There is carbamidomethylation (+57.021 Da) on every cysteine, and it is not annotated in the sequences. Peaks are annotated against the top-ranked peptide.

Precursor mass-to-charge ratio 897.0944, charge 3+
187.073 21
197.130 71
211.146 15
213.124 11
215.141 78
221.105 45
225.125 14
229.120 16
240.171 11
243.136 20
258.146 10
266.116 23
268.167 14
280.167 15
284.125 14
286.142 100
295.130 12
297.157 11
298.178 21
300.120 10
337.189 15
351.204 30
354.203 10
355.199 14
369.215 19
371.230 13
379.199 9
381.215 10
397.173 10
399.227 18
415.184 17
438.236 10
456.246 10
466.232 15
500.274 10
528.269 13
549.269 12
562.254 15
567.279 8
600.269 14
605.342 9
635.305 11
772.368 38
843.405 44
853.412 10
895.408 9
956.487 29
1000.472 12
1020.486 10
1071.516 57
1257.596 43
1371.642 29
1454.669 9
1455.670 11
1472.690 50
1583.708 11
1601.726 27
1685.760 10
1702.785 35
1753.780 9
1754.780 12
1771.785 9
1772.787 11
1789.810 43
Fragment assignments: nothing assigned
Peptide candidates: unknown

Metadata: Taxon: Homo sapiens. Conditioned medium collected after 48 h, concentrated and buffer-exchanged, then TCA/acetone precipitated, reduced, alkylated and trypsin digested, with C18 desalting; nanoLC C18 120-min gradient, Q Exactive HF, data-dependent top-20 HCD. Conditions of this sample: strain: MDA-MB-231; material: conditioned medium (secretome); health: breast cancer; time: 48 h conditioning. The proteins underwent trypsin digestion. MS instrument: Q Exactive HF.